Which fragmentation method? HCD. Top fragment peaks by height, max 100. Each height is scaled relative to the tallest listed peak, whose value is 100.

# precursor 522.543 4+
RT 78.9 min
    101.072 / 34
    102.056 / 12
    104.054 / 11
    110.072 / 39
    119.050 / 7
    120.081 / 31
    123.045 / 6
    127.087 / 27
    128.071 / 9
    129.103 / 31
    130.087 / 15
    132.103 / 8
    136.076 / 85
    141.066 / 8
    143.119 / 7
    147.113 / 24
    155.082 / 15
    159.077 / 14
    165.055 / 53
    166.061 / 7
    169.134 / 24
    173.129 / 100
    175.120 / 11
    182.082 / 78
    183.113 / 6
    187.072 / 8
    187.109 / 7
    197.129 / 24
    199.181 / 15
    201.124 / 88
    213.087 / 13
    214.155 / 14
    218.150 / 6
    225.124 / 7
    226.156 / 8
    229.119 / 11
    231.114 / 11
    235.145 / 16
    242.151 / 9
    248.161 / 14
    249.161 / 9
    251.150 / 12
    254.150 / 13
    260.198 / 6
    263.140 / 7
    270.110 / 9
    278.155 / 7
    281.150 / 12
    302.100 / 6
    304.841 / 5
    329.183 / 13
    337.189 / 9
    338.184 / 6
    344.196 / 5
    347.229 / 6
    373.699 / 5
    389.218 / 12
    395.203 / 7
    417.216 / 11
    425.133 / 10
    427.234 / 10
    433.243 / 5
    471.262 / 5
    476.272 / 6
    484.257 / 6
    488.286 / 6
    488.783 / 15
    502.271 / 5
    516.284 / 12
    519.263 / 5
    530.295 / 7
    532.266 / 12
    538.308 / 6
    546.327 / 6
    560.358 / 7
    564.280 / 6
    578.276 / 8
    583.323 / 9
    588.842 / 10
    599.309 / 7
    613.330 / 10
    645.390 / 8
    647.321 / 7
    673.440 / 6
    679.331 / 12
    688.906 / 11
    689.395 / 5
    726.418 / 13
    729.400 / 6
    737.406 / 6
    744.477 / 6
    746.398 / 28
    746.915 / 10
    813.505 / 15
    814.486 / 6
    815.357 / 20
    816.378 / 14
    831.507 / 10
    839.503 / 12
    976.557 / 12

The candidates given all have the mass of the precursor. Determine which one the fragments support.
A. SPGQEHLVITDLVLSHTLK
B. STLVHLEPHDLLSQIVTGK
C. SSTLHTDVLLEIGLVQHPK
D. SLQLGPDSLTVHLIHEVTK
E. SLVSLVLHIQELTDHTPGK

Option D.

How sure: very strong, 99%
What each peak is: 147.113 y1, 248.161 y2, 347.229 y3, 476.272 y4, 613.330 y5, 726.418 y6, 839.503 y7, 976.557 y8, 488.783 y8^2, 588.842 y10^2, 645.390 y11^2, 688.906 y12^2, 530.295 y14^3, 201.124 b2, 329.183 b3, 129.103 y1-H2O, 130.087 y1-NH3, 737.406 y13-H2O^2, 183.113 b2-H2O, 729.400 b14-NH3^2, 173.129 a2, 270.110 internal GPD, 338.184 internal TVH, 101.072 Imm-Q, 102.056 Imm-E, 110.072 Imm-H